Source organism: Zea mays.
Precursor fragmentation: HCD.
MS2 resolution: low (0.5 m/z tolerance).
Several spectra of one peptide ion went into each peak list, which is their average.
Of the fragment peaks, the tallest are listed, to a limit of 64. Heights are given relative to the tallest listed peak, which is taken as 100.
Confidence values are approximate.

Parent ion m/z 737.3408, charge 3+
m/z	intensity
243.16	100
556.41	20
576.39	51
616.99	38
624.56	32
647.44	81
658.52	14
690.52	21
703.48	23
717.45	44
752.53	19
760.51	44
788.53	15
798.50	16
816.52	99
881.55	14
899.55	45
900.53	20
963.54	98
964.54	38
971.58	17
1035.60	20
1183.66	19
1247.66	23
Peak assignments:
243.16 y(2)
576.39 y(5)
647.44 y(6)
760.51 y(7)
1035.60 y(10)
1247.66 y(12)
624.56 y(12)++
717.45 b(6)
816.52 b(7)
963.54 b(8)
616.99 b(11)++
690.52 b(12)++
899.55 b(16)++
798.50 b(7)-H2O
788.53 a(7)
964.54 b(8) isotope
Proposed peptide: LM[+15.9949]FHTAVM[+15.9949]PDGM[+15.9949]ALAYAVSH
Conf.: 99%
PTMs: oxidation on M2, oxidation on M8 and oxidation on M12; Theoretical neutral mass: 2209.0006 Da; Bonds covered: 11 of 19